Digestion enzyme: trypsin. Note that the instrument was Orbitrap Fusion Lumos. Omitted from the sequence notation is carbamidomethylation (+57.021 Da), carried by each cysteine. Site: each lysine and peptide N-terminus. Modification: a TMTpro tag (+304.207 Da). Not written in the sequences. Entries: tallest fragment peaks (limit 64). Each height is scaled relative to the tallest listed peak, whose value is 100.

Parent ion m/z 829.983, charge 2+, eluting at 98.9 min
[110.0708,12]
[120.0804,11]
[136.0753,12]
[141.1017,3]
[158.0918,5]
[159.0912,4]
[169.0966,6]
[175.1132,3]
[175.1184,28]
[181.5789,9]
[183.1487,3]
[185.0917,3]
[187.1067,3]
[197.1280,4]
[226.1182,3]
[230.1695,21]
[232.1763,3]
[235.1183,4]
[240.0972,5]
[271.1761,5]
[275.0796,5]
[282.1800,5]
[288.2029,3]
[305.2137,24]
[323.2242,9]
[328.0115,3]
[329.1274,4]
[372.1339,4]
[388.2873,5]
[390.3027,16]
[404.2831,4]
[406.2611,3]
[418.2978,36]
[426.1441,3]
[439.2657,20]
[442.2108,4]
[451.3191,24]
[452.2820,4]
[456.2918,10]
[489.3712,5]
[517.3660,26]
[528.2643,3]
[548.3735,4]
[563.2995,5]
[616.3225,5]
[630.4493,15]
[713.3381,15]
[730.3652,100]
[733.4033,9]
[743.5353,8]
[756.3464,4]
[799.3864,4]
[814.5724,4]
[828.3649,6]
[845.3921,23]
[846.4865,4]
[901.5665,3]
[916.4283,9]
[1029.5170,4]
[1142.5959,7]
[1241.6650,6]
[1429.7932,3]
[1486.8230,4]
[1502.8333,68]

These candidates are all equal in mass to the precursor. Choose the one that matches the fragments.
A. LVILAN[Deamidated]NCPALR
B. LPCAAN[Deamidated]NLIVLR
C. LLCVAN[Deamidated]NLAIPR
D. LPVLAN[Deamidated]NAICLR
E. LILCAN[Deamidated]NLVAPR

Answer A: LVILAN[Deamidated]NCPALR.

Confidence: 0.99
Peak labels: int(PA-CO) at 141.10, y1-NH3 at 158.09, int(PA) at 169.10, y1 at 175.12, y2-NH3 at 271.18, int(NC) at 275.08, int(PAL) at 282.18, y2 at 288.20, cleaved tag at 305.21, int(CPA) at 329.13, int(NCP) at 372.13, a1 at 390.30, b1 at 418.30, y4-NH3 at 439.27, int(CPAL) at 442.21, y4 at 456.29, a2 at 489.37, b2 at 517.37, y5 at 616.32, b3 at 630.45, y6-NH3 at 713.34, y6 at 730.37, b4 at 743.54, b5 at 814.57, y7-NH3 at 828.36, y7 at 845.39, y8 at 916.43, y9 at 1029.52, y10 at 1142.60, y11 at 1241.67